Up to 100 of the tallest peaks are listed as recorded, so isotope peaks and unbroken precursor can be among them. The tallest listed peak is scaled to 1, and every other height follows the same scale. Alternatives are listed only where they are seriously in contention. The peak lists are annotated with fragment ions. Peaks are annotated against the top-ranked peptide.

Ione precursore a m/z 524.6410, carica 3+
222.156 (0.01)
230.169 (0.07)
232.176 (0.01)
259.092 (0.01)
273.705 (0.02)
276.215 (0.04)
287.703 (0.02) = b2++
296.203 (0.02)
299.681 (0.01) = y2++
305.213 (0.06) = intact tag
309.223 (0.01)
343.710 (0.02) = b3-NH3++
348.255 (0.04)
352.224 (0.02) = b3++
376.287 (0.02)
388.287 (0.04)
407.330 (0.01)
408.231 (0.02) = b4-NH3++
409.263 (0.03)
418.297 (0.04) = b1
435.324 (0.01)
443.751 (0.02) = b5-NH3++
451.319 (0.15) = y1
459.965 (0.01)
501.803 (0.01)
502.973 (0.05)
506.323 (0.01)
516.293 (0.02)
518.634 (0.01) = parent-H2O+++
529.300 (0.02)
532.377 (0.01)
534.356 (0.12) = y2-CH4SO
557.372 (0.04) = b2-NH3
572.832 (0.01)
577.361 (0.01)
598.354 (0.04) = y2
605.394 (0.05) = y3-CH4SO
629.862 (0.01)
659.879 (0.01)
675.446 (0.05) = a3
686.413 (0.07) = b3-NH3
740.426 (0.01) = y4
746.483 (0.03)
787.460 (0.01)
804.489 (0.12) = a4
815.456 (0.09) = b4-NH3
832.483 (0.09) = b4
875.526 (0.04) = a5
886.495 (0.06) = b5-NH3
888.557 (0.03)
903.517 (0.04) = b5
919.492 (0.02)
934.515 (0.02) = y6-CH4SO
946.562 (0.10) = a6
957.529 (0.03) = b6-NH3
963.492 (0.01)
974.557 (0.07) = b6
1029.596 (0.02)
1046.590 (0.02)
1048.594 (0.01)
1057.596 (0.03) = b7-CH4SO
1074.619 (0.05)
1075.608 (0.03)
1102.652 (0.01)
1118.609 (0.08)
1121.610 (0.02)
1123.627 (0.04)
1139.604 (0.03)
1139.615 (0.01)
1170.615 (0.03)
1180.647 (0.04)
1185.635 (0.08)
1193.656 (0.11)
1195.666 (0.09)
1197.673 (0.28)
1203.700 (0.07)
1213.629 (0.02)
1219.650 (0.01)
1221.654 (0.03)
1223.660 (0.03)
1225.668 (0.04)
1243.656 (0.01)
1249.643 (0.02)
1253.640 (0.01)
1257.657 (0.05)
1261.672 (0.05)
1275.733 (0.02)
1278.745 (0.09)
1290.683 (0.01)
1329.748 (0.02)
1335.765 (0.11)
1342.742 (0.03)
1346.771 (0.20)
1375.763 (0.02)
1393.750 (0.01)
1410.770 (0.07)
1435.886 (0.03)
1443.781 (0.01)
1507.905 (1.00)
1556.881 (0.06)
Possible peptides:
1) [TMTpro]-LREEAAM[Oxidation]K[TMTpro] [0.99]
Modified residues: a TMTpro tag on the N-terminus, oxidation on M7 and a TMTpro tag on K8
Chemical formula: C55[13C]14H120N14[15N]4O20S
Calculated mass: 1570.8998 Da
Source protein: Protein FAM162A (Fam162a, Q9D6U8)
Protein positions: 144-151
Observed mass: 1570.901 Da
Stretches of unproven order: none

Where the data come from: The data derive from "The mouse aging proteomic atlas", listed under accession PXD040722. In terms of species, the sample is from Mus musculus. The sample: strain: C57BL/6J; genotype: wild type; mixed in run: ages 6, 15, 24 and 30 months. Cleavage enzyme: trypsin. Mass spectrometer used: Orbitrap Fusion Lumos.